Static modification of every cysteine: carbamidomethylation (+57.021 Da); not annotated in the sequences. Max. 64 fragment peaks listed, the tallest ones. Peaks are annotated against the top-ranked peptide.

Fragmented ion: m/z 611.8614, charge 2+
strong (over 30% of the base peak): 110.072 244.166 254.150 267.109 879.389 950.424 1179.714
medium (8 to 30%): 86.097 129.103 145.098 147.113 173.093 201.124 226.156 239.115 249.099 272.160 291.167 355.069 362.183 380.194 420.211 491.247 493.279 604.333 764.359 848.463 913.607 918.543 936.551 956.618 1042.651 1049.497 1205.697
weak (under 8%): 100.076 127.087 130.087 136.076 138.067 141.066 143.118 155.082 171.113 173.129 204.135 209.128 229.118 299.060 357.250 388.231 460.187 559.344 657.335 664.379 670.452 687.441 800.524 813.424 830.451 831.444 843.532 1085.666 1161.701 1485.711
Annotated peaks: y1 +K = 147.113, y2 +P = 244.166, y3 +L = 357.250, y5 +TT = 559.344, y7 +IK(carb) = 843.532, y8 +I = 956.618, y9 +E = 1085.666, b2 +HE = 267.109, b3 +I = 380.194, b4 +I = 493.279, b5 +K(carb) = 664.379, y1-H2O = 129.103, y1-NH3 = 130.087, y2-H2O = 226.156, b2-H2O = 249.099, b3-H2O = 362.183, b7-H2O = 848.463, a2 = 239.115, immonium L/I = 86.097, immonium H = 110.072
What it could be:
1. HEIIK(carb)TTLPK (90%)
Formula: C55H95N15O16 | Precursor mass error: +0.1 ppm | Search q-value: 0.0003 | Protein match: Large ribosomal subunit protein bL17 (rplQ, A0A0M7J6Q2) | Residues: 31-40 | Species: Enterobacter cloacae

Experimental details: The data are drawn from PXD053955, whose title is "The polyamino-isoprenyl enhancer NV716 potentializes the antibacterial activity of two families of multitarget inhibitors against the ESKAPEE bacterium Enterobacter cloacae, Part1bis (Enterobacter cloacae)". The sample comes from Enterobacter cloacae. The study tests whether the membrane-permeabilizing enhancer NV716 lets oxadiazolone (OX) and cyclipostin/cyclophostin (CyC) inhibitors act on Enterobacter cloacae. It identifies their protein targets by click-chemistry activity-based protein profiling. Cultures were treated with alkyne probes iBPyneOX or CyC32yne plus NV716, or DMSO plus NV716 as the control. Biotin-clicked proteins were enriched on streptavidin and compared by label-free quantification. The sample: strain: ATCC 23355; material: cell lysate; extract: streptavidin enrichment of click-labelled proteins. Peptides were produced with trypsin as the protease. Source instrument: Q Exactive Plus. These are deconvoluted peaks, so an ion of higher charge, the precursor included, can appear at its 1+ m/z.